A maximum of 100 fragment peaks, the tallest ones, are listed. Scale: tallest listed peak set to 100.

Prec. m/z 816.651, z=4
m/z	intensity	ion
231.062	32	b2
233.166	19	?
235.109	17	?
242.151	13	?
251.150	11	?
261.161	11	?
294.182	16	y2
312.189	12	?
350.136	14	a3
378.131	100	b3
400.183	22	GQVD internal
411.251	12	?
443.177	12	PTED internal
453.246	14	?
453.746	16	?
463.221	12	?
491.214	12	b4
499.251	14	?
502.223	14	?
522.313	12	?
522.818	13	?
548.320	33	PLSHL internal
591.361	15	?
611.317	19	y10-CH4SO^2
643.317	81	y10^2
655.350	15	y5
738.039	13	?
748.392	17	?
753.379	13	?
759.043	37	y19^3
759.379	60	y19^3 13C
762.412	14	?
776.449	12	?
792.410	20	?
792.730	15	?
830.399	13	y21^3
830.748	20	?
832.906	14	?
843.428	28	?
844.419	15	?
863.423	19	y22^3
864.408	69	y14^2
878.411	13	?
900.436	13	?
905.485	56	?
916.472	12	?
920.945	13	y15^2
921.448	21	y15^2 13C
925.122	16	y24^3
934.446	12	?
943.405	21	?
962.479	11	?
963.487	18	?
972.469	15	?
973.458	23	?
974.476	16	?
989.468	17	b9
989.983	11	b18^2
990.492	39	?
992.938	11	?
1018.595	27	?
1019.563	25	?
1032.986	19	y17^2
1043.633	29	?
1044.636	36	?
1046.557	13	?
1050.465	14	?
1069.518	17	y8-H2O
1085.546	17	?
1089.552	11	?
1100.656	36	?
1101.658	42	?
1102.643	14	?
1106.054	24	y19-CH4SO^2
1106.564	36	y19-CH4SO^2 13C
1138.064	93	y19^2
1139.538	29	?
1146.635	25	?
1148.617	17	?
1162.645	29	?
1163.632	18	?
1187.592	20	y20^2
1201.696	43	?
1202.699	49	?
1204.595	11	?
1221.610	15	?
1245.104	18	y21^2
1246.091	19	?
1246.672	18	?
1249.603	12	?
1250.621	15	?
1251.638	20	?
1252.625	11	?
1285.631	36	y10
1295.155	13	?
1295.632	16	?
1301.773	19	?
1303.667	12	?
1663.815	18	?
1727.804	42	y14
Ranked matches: {"DDFLGQVDVPLSHLPTEDPTM(ox)ERPYTFK": 0.90}
PTMs: oxidation on M21; Chemical formula: C146H219N35O48S; Monoisotopic mass: 3262.5492 Da; Intensity explained: 42%; Source protein: E3 ubiquitin-protein ligase NEDD4-like (NEDD4L, Q96PU5); Residues: 102-129; Protein's organism: Homo sapiens; Observed mass: 3262.575 Da
Probable co-eluting peptide: FSLDVC(cam)EAM(ox)EYLEGNNFVHR (3+), giving b2 (235.109); b4 (463.221); y7 (843.428); y8 (972.469); y9 (1085.546)

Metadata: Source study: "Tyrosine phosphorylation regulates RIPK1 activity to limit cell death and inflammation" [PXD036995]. The sample analysed here came from Homo sapiens. enzyme=trypsin. Spectra were acquired by HCD fragmentation; the instrument was Orbitrap Fusion.